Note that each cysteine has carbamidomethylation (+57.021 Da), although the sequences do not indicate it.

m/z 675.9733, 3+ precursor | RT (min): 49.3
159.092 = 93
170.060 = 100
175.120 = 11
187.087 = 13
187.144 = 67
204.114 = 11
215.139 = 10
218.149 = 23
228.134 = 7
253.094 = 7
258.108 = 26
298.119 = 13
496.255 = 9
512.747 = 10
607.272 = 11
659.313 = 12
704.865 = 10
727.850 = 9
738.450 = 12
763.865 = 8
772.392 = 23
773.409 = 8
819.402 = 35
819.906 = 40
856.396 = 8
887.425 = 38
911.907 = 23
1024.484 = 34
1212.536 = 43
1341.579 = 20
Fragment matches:
ion	m/z
y1 +R	175.12
y4 +YGT	496.26
y5 +Y	659.31
y6 +I	772.39
y7 +D	887.43
y8 +H	1024.48
y8^2	512.75
y10 +GM	1212.54
y11 +E	1341.58
y12^2 +L	727.85
y15^2 +DAA	856.40
y16-NH3^2	911.91
b2-NH3	298.12
internal HD	253.09
internal DAA	258.11
immonium W	159.09
Interpretation: WQDAALEGMHDIYYGTR
Conf.: 0.99
Also possible: none close
Modified residues: none
Chemical formula: C90H128N24O28S
Calculated monoisotopic mass: 2024.9051 Da
Mass error: -3.4 ppm
Matched intensity: 51%
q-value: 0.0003
Measured neutral mass: 2024.898 Da
Order not fixed by the main ion series: W1-Q2, D3-A5, G8-M9, Y14-T16

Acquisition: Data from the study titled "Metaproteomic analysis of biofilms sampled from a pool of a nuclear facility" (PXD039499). The sample: organism: biofilm bacterial community (Sphingomonas, Caulobacter, Acidovorax); material: biofilm scraped from pool wall; setting: storage pool for radioactive materials in a nuclear facility. Digestion was done with trypsin. MS used: Q Exactive HF.